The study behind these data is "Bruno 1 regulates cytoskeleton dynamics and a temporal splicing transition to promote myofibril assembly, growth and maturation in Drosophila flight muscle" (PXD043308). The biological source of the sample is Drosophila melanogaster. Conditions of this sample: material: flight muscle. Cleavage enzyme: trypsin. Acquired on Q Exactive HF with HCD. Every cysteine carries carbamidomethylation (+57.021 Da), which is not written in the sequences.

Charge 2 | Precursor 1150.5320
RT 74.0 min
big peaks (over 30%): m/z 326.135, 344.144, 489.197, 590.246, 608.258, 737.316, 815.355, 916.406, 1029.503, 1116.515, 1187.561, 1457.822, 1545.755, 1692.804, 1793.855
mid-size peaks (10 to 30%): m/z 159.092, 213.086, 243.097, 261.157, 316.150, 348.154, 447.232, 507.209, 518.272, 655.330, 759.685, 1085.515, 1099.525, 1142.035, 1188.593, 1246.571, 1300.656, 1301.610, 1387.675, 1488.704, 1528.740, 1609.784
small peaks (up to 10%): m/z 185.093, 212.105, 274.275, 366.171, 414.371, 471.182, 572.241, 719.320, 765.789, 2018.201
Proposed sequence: [Acetyl]-AETYTFGTSLASITCHAWNK
Estimated confidence: high
Modifications: acetylation on the N-terminus; Elemental formula: C102H150N26O33S; Theoretical neutral mass: 2299.0579 Da; Intensity explained: 81%; Bonds covered: 17 of 19; Organism: Drosophila melanogaster; Order not shown by the fragments: A1-E2, N19-K20
Matched peaks:
326.135: b3-H2O
590.246: b5-H2O
344.144: b3
1545.755: y14
1187.561: y10
1116.515: y9
489.197: b4-H2O
916.406: y7
737.316: b6-H2O
1793.855: y16
1692.804: y15
1029.503: y8
608.258: b5
815.355: y6
1488.704: y13
1300.656: y11
1387.675: y12
507.209: b4
243.097: b2
655.330: y5
518.272: y4
316.150: a3
261.157: y2
1528.740: y14-NH3
1142.035: precursor-NH3^2
1085.515: y19-NH3^2
447.232: y3
159.092: imm W